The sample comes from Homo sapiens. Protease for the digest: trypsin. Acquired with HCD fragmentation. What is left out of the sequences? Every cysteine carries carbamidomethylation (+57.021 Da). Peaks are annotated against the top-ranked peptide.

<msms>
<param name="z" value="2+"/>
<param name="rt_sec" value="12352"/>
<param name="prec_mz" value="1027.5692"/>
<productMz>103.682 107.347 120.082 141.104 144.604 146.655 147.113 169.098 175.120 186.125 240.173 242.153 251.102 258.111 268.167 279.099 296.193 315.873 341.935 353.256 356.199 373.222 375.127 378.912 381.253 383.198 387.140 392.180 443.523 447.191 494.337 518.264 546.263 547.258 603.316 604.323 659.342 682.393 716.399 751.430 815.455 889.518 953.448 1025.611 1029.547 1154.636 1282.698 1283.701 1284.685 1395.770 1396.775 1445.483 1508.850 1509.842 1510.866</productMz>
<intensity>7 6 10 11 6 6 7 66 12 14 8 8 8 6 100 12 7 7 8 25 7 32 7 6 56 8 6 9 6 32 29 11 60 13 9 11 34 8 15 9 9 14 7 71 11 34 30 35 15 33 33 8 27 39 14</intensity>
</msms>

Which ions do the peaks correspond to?
175.120 [y1 +R], 373.222 [y3 +PT], 603.316 [y5 +TE], 716.399 [y6 +L], 815.455 [y7 +V], 1025.611 [y9 +PL], 1154.636 [y10 +E], 1282.698 [y11 +Q], 1395.770 [y12 +I], 1508.850 [y13 +I], 279.099 [b2 +N[Deamidated]Y], 447.191 [b4 +PA], 546.263 [b5 +V], 659.342 [b6 +I], 356.199 [y3-NH3], 251.102 [a2], 518.264 [a5], 268.167 [internal PAV], 381.253 [internal PAVI], 494.337 [internal PAVII], 1283.701 [y11 13C], 1396.775 [y12 13C], 1509.842 [y13 13C]

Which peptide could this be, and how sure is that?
{"N[Deamidated]YPAVIIQEPLVLTEPTR": 0.99}

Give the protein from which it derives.
Dimethylglycine dehydrogenase, mitochondrial (DMGDH, Q9UI17), residues 837 to 854.

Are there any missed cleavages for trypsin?
Zero missed sites.